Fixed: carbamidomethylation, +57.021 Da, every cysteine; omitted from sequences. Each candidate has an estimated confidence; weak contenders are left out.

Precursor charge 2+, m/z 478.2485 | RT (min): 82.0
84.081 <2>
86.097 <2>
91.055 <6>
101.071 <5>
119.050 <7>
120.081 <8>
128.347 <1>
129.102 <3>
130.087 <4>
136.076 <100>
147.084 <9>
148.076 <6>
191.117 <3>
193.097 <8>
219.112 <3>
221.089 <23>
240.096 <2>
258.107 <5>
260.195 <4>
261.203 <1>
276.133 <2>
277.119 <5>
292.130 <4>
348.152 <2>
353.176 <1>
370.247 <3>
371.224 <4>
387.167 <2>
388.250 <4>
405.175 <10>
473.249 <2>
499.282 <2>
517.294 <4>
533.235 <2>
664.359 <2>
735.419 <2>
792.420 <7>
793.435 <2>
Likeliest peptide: YGAFEQIK - secure
Elemental formula: C45H66N10O13 | Calculated mass: 954.4811 Da | Error: +1.4 ppm | Backbone bonds with an ion: 6 of 7 | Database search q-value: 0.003 | Species: Streptococcus pneumoniae | Neutral mass: 954.482 Da | Termini: one end was not made by the enzyme | Stretches of unproven order: I7-K8
Fragment ions: 84.081 (immonium K-NH3), 86.097 (immonium L/I), 101.071 (immonium Q), 120.081 (immonium F), 129.102 (y1-H2O), 130.087 (y1-NH3), 136.076 (immonium Y), 191.117 (int AF-CO), 193.097 (a2), 219.112 (int AF), 221.089 (b2), 240.096 (int EQ-H2O), 258.107 (int EQ), 260.195 (y2), 276.133 (int GAF), 292.130 (b3), 348.152 (int AFE), 371.224 (y3-NH3), 388.250 (y3), 405.175 (int FEQ), 499.282 (y4-H2O), 517.294 (y4), 664.359 (y5), 792.420 (y7)

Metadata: Organism of origin: Streptococcus pneumoniae TIGR4. The study checks for ribosomal protein bL27 and its N-terminal processing in purified 70S ribosomes of Streptococcus pneumoniae. Ribosomes from wild-type TIGR4 are compared with those from a TIGR4 mutant lacking the Prp protease, one run each. Recorded for this sample: strain: TIGR4; material: purified 70S ribosome; extract: in-gel trypsin digest, three gel slices. Proteins were subjected to digestion with trypsin. Tandem mass spectra were obtained on Q Exactive HF.